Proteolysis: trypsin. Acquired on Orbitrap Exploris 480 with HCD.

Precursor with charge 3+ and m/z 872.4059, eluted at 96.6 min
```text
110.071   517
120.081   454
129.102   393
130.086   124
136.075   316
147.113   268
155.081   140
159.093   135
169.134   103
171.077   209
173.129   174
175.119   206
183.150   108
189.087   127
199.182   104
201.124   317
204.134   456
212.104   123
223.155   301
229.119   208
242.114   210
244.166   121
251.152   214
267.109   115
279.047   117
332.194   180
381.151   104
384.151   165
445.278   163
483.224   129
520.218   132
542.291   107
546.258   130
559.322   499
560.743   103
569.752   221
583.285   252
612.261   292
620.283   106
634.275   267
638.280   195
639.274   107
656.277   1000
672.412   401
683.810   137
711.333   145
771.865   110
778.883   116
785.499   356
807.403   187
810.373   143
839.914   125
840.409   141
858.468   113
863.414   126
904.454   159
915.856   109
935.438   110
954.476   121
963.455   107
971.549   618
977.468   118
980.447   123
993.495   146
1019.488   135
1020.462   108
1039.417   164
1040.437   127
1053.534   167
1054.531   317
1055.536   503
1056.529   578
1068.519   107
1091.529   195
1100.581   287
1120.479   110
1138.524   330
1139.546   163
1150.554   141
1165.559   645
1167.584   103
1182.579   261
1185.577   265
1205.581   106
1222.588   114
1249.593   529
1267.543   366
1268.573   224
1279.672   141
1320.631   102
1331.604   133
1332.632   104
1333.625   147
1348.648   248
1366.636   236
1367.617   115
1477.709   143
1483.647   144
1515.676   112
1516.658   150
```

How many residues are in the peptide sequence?
Peptide length = 23 residues.

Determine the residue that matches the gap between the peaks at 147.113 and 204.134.
Between the peaks lies a gap of 57.021, matching glycine (G), for which the residue mass is 57.021.

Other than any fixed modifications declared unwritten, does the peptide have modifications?
Yes, namely methylthio (MMTS) blocking on C13.

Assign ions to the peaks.
110.071: imm H
120.081: imm F
129.102: y1-18
130.086: y1-17
147.113: y1
204.134: y2
267.109: b2
332.194: y3
381.151: b3
384.151: internal PGDN
445.278: y4
483.224: internal PGDNV
520.218: b9^2+
542.291: y5-17
559.322: y5
560.743: b10-18^2+
569.752: b10^2+
612.261: internal PGDNVE
634.275: b11^2+
638.280: b5-18
656.277: b5
672.412: y6
683.810: b12^2+
785.499: y7
915.856: b16^2+
971.549: y9
980.447: y18^2+
1039.417: b9
1100.581: y10
1120.479: b10-18
1249.593: y11
1267.543: b11
1348.648: y12
1477.709: y13

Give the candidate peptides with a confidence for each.
EHNFQPGDNVEVC[Methylthio]EGELINLQGK (confidence 99%)

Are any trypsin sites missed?
Count: 0.